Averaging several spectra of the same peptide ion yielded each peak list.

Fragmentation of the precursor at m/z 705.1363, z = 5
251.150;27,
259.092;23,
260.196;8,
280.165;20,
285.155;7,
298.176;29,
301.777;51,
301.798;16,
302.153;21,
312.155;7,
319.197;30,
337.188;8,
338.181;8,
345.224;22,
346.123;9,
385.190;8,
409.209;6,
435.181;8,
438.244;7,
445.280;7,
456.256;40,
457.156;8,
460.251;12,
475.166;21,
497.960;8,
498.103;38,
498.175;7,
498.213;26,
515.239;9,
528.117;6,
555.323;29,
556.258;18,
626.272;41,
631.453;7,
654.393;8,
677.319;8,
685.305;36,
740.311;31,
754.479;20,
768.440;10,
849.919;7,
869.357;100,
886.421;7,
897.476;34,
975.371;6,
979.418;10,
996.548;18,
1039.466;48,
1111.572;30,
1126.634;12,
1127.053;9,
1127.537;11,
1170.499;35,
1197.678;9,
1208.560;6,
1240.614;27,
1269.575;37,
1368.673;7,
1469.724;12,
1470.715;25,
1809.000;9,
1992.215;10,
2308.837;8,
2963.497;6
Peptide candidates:
- HISC[Carbamidomethyl]QNEIGMVPISEEEVTQEDVENVVHTAK	99%
Mods: carbamidomethylation on C4 | Molecular formula: C147H237N41O55S2 | Calculated monoisotopic mass: 3520.6450 Da | Bond coverage: 20 of 30
Labelled peaks: b2+ at 251.150; internal EE at 259.092; internal PIS-H2O at 280.165; internal PIS at 298.176; internal IGM at 302.153; y3+ at 319.197; b3+ at 338.181; internal SEE at 346.123; internal GMVP at 385.190; b7++ at 435.181; y4-H2O+ at 438.244; y4+ at 456.256; internal SEEE at 475.166; b4+ at 498.213; y5+ at 555.323; internal PISEE at 556.258; b5+ at 626.272; y6+ at 654.393; internal PISEEE at 685.305; b6+ at 740.311; y7+ at 768.440; b7+ at 869.357; y8+ at 897.476; y9+ at 996.548; b9+ at 1039.466; y10+ at 1111.572; y20++ at 1127.053; y20++ isotope at 1127.537; b10+ at 1170.499; y11+ at 1240.614; b11+ at 1269.575; y12+ at 1368.673; y13+ at 1469.724

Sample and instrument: Source species: Escherichia coli. Which fragmentation method? HCD.